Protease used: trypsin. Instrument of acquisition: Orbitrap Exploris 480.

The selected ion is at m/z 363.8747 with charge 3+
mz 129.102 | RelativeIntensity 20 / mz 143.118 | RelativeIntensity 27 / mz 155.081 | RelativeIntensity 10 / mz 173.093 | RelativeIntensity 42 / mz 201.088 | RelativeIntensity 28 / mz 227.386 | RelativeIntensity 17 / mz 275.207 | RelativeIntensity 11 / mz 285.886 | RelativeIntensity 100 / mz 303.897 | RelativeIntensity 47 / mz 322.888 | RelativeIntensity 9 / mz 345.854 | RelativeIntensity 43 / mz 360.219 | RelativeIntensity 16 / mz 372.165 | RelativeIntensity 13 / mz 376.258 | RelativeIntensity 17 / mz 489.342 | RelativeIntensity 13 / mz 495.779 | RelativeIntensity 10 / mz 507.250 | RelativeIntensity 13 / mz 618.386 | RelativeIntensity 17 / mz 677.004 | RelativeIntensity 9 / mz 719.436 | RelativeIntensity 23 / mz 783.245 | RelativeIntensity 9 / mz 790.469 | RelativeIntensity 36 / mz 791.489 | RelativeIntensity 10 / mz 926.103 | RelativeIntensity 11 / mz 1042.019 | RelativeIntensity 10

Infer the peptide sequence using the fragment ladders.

With m/z 363.8747 and charge 3+, the precursor has a neutral mass of 1088.602 Da.

y series (read from the C-terminus; start 19.018, water plus a proton):
y2 275.207: +256.189 = maybe K + K
y3 376.258: +101.051 = T
y4 489.342: +113.084 = L/I
y5 618.386: +129.044 = E
y6 719.436: +101.050 = T
y7 790.469: +71.033 = A
Last y ion to MH+: 299.14 = a stretch of undetermined residues

Putting the steps together: (299.14 Da)ATELT(256.189 Da). This is not a full sequence. Mass does not tell L from I, so L stands for either.

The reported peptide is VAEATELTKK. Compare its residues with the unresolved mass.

VAE weighs 299.148, for the gap of 299.14.
KK weighs 256.190, for the gap of 256.189.
The peptide's calculated mass is 1088.608 Da.

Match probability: 99%
Fragment matches: y2 +KK = 275.207, y3 +T = 376.258, y4 +L = 489.342, y5 +E = 618.386, y6 +T = 719.436, y6^2 = 360.219, y7 +A = 790.469, y9^2 +AE = 495.779, y1-H2O = 129.102, a2 = 143.118